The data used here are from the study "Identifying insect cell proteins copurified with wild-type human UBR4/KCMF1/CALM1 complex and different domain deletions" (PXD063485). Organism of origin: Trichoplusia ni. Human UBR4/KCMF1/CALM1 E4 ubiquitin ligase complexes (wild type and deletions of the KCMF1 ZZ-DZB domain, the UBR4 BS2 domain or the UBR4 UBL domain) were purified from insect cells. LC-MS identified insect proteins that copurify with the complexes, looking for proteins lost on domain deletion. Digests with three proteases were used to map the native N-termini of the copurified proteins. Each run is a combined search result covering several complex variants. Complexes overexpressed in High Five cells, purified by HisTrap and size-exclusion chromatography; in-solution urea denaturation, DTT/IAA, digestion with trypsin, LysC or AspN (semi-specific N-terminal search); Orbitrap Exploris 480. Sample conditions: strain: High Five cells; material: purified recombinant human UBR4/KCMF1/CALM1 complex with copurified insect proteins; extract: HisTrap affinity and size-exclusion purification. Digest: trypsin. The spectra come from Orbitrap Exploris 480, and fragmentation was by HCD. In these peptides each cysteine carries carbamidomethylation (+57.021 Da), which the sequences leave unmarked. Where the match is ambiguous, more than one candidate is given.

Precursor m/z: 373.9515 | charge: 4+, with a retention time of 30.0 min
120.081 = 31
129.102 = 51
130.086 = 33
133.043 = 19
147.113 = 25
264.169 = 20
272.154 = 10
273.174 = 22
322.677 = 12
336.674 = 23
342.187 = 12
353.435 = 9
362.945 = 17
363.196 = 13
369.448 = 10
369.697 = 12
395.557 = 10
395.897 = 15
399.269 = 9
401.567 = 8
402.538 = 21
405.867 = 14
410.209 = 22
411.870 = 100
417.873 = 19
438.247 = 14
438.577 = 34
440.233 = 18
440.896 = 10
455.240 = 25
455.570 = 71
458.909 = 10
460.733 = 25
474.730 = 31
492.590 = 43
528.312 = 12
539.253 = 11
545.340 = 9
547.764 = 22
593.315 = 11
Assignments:
| m/z | ion |
|---|---|
| 147.113 | y1+ +K |
| 545.340 | y4+ +ERL |
| 273.174 | y4++ |
| 272.154 | b4++ |
| 336.674 | b5++ +E |
| 410.209 | b6++ +F |
| 474.730 | b7++ +E |
| 539.253 | b8++ +E |
| 411.870 | b9+++ +R |
| 129.102 | y1-H2O+ |
| 130.086 | y1-NH3+ |
| 399.269 | y3-NH3+ |
| 528.312 | y4-NH3+ |
| 264.169 | y4-H2O++ |
| 369.448 | prec-H2O++++ |
| 369.697 | prec-NH3++++ |
| 120.081 | imm F |
What it could be:
1. TREREFEERLK (0.99)
Mods: none
Elemental formula: C63H105N21O21
Theoretical neutral mass: 1491.7794 Da
Precursor error: -1.7 ppm
Bonds covered: 7 of 10
From protein: Uncharacterized protein LOC113494159 isoform X1 (LOC113494159, A0A7E5VIY4)
Residues: 711-721
Species: Trichoplusia ni
Precursor neutral mass: 1491.777 Da
Order not fixed by the main ion series: T1-R4